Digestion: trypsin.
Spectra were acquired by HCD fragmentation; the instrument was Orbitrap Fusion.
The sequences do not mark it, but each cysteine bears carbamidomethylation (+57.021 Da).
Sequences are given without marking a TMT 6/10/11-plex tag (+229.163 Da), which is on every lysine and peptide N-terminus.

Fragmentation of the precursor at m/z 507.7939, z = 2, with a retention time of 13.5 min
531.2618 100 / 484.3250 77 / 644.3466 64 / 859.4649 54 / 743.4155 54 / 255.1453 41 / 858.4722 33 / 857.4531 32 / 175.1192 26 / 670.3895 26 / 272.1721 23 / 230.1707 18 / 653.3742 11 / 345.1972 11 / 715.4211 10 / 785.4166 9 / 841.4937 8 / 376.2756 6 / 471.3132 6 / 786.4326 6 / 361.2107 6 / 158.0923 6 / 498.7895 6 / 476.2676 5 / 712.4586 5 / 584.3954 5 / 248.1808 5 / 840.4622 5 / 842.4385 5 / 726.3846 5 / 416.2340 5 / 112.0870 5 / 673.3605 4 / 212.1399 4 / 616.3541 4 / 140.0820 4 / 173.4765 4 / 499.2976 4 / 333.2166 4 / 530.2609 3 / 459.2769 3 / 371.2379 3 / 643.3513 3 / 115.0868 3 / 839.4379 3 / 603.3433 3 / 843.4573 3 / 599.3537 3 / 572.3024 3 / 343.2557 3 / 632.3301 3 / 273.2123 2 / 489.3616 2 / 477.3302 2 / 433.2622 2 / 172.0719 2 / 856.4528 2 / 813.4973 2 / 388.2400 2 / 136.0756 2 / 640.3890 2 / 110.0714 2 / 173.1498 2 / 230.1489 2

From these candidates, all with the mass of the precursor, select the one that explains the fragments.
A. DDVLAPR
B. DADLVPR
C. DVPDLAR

B, sequence DADLVPR. Count of matched b and y ions: 6 for A, 12 for B and 4 for C.

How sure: high, 99%
Peak annotations: 112.0870 = Imm-R-NH3, 158.0923 = y_1-NH3, 175.1192 = y_1, 230.1707 = tag ion, 255.1453 = y_2-NH3, 272.1721 = y_2, 345.1972 = b_1, 371.2379 = y_3, 388.2400 = a_2, 416.2340 = b_2, 484.3250 = y_4, 498.7895 = precursor-H2O++, 531.2618 = b_3, 599.3537 = y_5, 616.3541 = a_4, 644.3466 = b_4, 670.3895 = y_6, 715.4211 = a_5, 743.4155 = b_5, 840.4622 = b_6